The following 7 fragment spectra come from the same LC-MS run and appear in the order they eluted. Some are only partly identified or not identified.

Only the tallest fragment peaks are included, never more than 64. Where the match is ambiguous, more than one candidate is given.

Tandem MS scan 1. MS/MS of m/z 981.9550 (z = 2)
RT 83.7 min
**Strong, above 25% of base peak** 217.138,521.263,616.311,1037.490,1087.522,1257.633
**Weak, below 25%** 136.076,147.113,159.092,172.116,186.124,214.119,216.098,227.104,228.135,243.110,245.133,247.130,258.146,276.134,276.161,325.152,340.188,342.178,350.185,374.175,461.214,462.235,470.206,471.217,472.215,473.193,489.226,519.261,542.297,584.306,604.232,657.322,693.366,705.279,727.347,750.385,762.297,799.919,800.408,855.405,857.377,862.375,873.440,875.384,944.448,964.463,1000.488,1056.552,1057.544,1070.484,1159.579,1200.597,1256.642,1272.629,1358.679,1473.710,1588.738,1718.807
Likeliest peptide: MLEDDTGISQQQPGWEK as its M+1 isotope
Confidence: near certain
Source protein: 3-hydroxyisobutyrate dehydrogenase (NEMVEDRAFT_v1g238019, A7RG59) | Taxon: Nematostella vectensis | Residues the ladder does not order: M1-L2, W15-E16
Interpreted peaks: y1 (147.113) | immonium W (159.092) | int. SQ (216.098) | a2 (217.138) | b2 (245.133) | y2-H2O (258.146) | b3 (374.175) | y3 (462.235) | int. PGWE (470.206) | int. SQQQ (472.215) | int. LEDD (473.193) | y4 (519.261) | b5 (604.232) | y5 (616.311) | b6 (705.279) | y6-NH3 (727.347) | b7 (762.297) | y7-NH3 (855.405) | b8-H2O (857.377) | b8 (875.384) | y8 (1000.488) | y9-NH3 (1070.484) | y9 (1087.522) | y10 (1200.597) | y11 (1257.633) | y12 (1358.679) | y13 (1473.710) | y14 (1588.738)

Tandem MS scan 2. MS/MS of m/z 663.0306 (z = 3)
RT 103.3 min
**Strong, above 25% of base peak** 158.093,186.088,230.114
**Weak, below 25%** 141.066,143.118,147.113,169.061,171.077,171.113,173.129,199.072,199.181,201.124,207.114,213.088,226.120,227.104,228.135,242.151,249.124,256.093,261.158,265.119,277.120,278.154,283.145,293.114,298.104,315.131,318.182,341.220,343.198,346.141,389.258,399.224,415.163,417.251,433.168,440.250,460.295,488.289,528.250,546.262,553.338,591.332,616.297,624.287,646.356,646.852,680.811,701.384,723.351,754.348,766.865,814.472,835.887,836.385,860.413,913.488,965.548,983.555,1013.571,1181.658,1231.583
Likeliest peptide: ESFSLLQPAGPLLDKENK as its M+1 isotope
Confidence: toss-up
Interpreted peaks: y1 (147.113) | b2-H2O (199.072) | y2 (261.158) | b3-H2O (346.141) | b4-H2O (433.168) | b5-H2O (546.262) | y11^2 (591.332) | y5-NH3 (616.297) | y12-H2O^2 (646.356) | y12-NH3^2 (646.852) | y9 (1013.571) | y11 (1181.658)

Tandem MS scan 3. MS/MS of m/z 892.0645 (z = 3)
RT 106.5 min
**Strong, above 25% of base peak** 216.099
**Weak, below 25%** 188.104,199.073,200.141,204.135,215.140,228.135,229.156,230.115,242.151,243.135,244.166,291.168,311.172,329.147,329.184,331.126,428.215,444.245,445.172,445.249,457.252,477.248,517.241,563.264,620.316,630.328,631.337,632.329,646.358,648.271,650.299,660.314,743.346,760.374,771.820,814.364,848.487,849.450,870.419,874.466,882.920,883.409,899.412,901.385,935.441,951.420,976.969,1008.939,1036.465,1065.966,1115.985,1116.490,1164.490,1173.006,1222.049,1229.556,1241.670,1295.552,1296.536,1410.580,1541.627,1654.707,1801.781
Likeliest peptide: SQLNTNDVFIMDSGDHC(cam)YVWSGK as its M+1 isotope
Confidence: very likely
Runners-up: SQLNTN(deam)DVFIMDSGDHC(cam)YVWSGK (long shot); SQLN(deam)TNDVFIMDSGDHC(cam)YVWSGK (long shot)
Source protein: Gelsolin-like domain-containing protein (NEMVEDRAFT_v1g98719, A7RZ87) | Taxon: Nematostella vectensis | Residues the ladder does not order: S1-Q2, T5-V8, S13-D15, C17-V19, G22-K23
Interpreted peaks (first sequence): a2 (188.104) | b2-NH3 (199.073) | int. LN-CO (200.141) | y2 (204.135) | b2 (216.099) | int. LN (228.135) | int. QL (242.151) | y3 (291.168) | b3-H2O (311.172) | int. NDV (329.147) | b3 (329.184) | int. TND (331.126) | int. NTND (445.172) | y4 (477.248) | y7 (899.412) | y15^2 (901.385) | y8 (1036.465) | y19^2 (1115.985) | y19^2 M+1 (1116.490) | y20-NH3^2 (1164.490) | y20^2 (1173.006) | y21^2 (1229.556) | y11 (1295.552) | y12 (1410.580) | y13 (1541.627) | y14 (1654.707) | y15 (1801.781)

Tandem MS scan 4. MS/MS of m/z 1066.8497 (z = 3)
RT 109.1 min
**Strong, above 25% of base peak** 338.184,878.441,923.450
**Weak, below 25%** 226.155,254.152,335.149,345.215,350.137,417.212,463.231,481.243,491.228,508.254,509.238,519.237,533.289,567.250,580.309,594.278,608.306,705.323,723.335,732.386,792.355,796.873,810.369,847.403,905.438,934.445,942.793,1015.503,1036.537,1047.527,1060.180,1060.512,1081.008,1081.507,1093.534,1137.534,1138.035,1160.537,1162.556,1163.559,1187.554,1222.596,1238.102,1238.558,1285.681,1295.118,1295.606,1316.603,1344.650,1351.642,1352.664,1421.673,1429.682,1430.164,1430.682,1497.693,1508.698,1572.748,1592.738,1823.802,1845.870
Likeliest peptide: ELEHVDSLLGEEPGVYLEGDHPTINDYR as its M+2 isotope
Confidence: near certain
Source protein: Uncharacterized protein (NEMVEDRAFT_v1g203643, A7RXK8) | Taxon: Nematostella vectensis | Residues the ladder does not order: E1-H4, G10-E11, P13-V15, G19-D20, P22-I24, N25-D26, Y27-R28
Interpreted peaks: int. PGV (254.152) | y2 (338.184) | a4 (481.243) | b4-H2O (491.228) | y8^2 (508.254) | b4 (509.238) | y4 (567.250) | a5 (580.309) | y10^2 (594.278) | b5 (608.306) | b6-H2O (705.323) | b6 (723.335) | b7-H2O (792.355) | y13^2 (796.873) | b7 (810.369) | y7 (878.441) | b8-H2O (905.438) | b8 (923.450) | y8 (1015.503) | b9 (1036.537) | prec-H2O^3 (1060.180) | prec-NH3^3 (1060.512) | y19^2 (1081.008) | y19^2 M+1 (1081.507) | y20^2 (1137.534) | y20^2 M+1 (1138.035) | y10 (1187.554) | b11 (1222.596) | y23^2 (1295.118) | y11 (1316.603) | y24^2 (1344.650) | b12 (1351.642) | b26-NH3^2 (1421.673) | y12 (1429.682) | b26^2 (1430.164) | b13-H2O (1430.682) | y13 (1592.738) | y16 (1845.870)

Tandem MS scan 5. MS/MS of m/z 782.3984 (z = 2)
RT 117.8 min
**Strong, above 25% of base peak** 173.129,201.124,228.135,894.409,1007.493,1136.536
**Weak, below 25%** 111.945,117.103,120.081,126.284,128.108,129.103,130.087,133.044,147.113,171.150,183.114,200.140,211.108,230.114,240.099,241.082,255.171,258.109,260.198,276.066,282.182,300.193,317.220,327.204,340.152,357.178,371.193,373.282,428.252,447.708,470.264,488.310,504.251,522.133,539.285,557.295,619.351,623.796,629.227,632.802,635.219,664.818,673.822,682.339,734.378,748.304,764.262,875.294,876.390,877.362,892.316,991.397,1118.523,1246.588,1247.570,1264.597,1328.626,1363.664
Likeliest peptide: TVVQELC(cam)DMDLLK
Confidence: near certain
Precursor error: +8.8 ppm | Source protein: Vitellogenin (NEMVEDRAFT_v1g205229, A7S177) | Taxon: Nematostella vectensis | Residues the ladder does not order: T1-V2
Interpreted peaks: y1-H2O (129.103) | y1-NH3 (130.087) | immonium C(cam) (133.044) | y1 (147.113) | a2 (173.129) | b2-H2O (183.114) | int. VQ-CO (200.140) | b2 (201.124) | int. VQ (228.135) | int. QE-CO (230.114) | int. QE-H2O (240.099) | int. QE (258.109) | y2 (260.198) | int. C(cam)D (276.066) | b3-H2O (282.182) | b3 (300.193) | int. VVQ (327.204) | int. VQE (357.178) | int. QEL (371.193) | y3 (373.282) | b4 (428.252) | y7^2 (447.708) | int. VQEL (470.264) | y4 (488.310) | y8^2 (504.251) | int. C(cam)DMD (522.133) | b5-H2O (539.285) | b5 (557.295) | y5 (619.351) | y10-H2O^2 (623.796) | y10^2 (632.802) | y11-NH3^2 (673.822) | y11^2 (682.339) | y6 (734.378) | y7-H2O (876.390) | y7 (894.409) | y8 (1007.493) | y9-H2O (1118.523) | y9 (1136.536) | y10-H2O (1246.588) | y10-NH3 (1247.570) | y10 (1264.597) | y11 (1363.664)

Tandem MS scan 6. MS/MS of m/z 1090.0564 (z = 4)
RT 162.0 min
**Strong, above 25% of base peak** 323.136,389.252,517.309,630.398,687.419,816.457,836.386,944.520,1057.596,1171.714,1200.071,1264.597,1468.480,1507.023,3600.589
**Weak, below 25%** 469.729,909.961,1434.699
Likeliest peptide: EDVTLSKPIDTGLTDHEVESMVEQTAMEVLIQEGLQTLR as its M+2 isotope
Confidence: toss-up
Interpreted peaks: y3 (389.252) | y4 (517.309) | y5 (630.398) | y6 (687.419) | y7 (816.457) | y8 (944.520) | y9 (1057.596) | y25-NH3^2 (1434.699)

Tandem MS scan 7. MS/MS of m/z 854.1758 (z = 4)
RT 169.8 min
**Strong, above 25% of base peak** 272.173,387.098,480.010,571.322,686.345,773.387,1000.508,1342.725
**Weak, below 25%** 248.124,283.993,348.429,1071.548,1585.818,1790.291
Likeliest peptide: EC(cam)DLAIEDINTVINNLDQASLANISDGLEPR as its M+1 isotope
Confidence: toss-up
Interpreted peaks: y2 (272.173) | b3-H2O (387.098) | y5 (571.322) | y6 (686.345) | y7 (773.387) | y9 (1000.508) | y10 (1071.548)

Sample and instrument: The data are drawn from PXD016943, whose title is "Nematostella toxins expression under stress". Organism(s): Nematostella vectensis. The study asks how abiotic stress affects venom (toxin) production in the sea anemone Nematostella vectensis from populations along a latitudinal cline. For proteomics, female polyps from a Massachusetts and a North Carolina population were exposed to a combined stress (heat, salinity, UV) or kept at control conditions, and their proteomes were compared by label-free quantification, with control and stress samples run in pairs and technical triplicates. Recorded for this sample: material: whole polyps (3 females pooled); strain: North Carolina population; treatment: control (20 °C, normal conditions). The enzyme used for digestion was trypsin. Instrument and fragmentation method: Q Exactive, HCD.